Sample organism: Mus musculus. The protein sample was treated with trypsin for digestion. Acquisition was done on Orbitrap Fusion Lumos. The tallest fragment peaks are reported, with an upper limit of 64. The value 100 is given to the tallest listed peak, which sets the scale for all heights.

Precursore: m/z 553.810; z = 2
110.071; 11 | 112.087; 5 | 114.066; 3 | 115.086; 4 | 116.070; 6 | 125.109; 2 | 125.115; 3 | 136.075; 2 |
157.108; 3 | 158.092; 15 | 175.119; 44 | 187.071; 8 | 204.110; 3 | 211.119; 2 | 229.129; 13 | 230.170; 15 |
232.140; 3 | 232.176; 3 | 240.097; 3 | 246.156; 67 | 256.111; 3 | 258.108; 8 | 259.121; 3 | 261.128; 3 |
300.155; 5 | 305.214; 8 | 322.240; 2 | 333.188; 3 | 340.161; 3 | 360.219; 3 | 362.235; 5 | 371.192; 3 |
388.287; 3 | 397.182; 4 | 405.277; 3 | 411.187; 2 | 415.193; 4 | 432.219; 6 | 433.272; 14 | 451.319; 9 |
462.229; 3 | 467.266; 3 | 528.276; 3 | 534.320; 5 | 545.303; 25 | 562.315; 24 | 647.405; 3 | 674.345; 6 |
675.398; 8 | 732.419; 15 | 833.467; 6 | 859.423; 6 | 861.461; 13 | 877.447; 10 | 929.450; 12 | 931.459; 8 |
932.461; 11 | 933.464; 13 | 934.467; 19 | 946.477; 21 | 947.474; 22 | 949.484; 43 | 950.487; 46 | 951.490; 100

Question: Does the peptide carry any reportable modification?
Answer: Yes. What should be reported: a TMTpro tag on the N-terminus.

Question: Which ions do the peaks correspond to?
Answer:
mz,ion
175.119,y1
246.156,y2
432.219,y4
545.303,y5
674.345,y6
433.272,b1
562.315,b2
675.398,b3
732.419,b4
861.461,b5
157.108,y1-H2O
158.092,y1-NH3
229.129,y2-NH3
415.193,y4-NH3
528.276,y5-NH3
405.277,a1
534.320,a2
647.405,a3
833.467,a5
240.097,GEA-H2O internal
258.108,GEA internal
300.155,ELG internal
371.192,LGEA internal
112.087,Imm-R-NH3
305.214,whole tag

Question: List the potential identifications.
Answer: (+304.21)-QELGEAR
Assignment confidence: firm, 99%

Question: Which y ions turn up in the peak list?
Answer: y1, y2, y4, y5 and y6.

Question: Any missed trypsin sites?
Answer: It has none.

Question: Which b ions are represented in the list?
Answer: b1, b2, b3, b4 and b5.

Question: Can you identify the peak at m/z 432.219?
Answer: That's y4 at m/z 432.219, in other words the last 4 residues (GEAR), charge 1+.